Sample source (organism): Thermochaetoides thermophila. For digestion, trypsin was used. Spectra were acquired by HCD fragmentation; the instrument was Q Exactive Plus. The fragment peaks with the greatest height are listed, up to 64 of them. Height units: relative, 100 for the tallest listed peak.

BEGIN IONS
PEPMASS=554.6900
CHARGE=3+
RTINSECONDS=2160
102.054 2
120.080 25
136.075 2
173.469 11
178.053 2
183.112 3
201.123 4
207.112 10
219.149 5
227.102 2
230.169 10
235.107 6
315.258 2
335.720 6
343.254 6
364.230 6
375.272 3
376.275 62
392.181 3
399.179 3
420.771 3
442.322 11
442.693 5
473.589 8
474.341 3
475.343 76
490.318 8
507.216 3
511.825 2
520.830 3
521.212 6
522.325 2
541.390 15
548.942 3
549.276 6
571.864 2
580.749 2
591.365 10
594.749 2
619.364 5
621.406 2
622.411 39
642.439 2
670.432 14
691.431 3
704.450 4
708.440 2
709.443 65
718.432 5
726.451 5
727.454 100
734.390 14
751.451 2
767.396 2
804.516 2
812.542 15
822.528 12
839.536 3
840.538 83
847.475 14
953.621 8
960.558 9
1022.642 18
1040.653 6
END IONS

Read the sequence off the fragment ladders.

With a charge of 3+, the precursor at m/z 554.6900 amounts to 1661.048 Da as a neutral molecule.

Starting from water plus a proton (19.018), the y series reads from the C-terminus:
y1 376.275: +357.257 = K(+229.16)
y2 475.343: +99.068 = V
y3 622.411: +147.068 = F
y4 709.443: +87.032 = S
y5 822.528: +113.085 = L/I
Step from the last y ion to MH+: 839.53 = a gap that this step does not resolve

b series, reading in from the N-terminus, initial value a proton (1.007):
b1 343.254: +342.247 = L/I with the terminal +229.16
b2 442.322: +99.068 = V
b3 541.390: +99.068 = V
b4 670.432: +129.042 = E
b5 727.454: +57.022 = G
b6 840.538: +113.084 = L/I
b7 953.621: +113.083 = L/I
b8 1040.653: +87.032 = S
Whole peptide (MH+, less water) minus the last b ion: 603.39 = a gap that this step does not resolve

[+229.1629]-IVVEGLLSFVK[+229.1629], calculated mass 1661.053 Da, is the peptide that was matched. Note that the steps do not separate L from I.

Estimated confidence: 99%
Interpreted peaks: 102.054 = immonium E, 120.080 = immonium F, 183.112 = internal-LS-H2O, 201.123 = internal-LS, 207.112 = internal-SF-CO, 230.169 = tag ion, 235.107 = internal-SF, 315.258 = a1, 343.254 = b1, 376.275 = y1, 442.322 = b2, 475.343 = y2, 541.390 = b3, 622.411 = y3, 642.439 = a4, 670.432 = b4, 691.431 = y4-H2O, 709.443 = y4, 727.454 = b5, 804.516 = y5-H2O, 812.542 = a6, 822.528 = y5, 840.538 = b6, 953.621 = b7, 1022.642 = b8-H2O, 1040.653 = b8